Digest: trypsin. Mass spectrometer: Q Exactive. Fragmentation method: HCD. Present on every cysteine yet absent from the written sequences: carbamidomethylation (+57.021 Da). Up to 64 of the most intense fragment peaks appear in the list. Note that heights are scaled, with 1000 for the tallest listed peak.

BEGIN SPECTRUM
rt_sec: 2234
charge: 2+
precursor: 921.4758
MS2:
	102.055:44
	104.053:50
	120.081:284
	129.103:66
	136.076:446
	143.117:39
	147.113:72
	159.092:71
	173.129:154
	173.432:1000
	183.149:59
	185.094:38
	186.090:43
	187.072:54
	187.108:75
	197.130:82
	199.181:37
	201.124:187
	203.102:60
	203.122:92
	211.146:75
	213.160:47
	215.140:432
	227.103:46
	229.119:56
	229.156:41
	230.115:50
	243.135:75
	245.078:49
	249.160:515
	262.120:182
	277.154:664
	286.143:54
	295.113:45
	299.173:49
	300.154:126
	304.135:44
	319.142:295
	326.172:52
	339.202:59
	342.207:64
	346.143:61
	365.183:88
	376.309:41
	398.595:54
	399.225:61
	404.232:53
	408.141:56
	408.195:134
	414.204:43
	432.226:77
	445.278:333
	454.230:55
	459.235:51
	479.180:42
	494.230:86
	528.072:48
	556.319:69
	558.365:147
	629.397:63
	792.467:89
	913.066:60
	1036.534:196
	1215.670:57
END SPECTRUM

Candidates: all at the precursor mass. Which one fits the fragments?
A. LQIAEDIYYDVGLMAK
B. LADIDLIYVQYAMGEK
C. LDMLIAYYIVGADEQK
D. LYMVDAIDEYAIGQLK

D, peptide LYMVDAIDEYAIGQLK. b and y ions matched: 1 for A, 2 for B, 2 for C and 8 for D.

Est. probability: 99%
Assignments: 277.154 b2, 249.160 a2, 136.076 immonium Y, 445.278 y4, 1036.534 y9, 558.365 y5, 408.195 b3, 300.154 int(DAI), 792.467 y7, 147.113 y1, 129.103 y1-H2O, 629.397 y6, 346.143 int(MVD), 399.225 int(VDAI), 408.141 int(DEY), 286.143 int(VDA), 104.053 immonium M, 299.173 int(IGQ), 102.055 immonium E, 479.180 int(DEYA)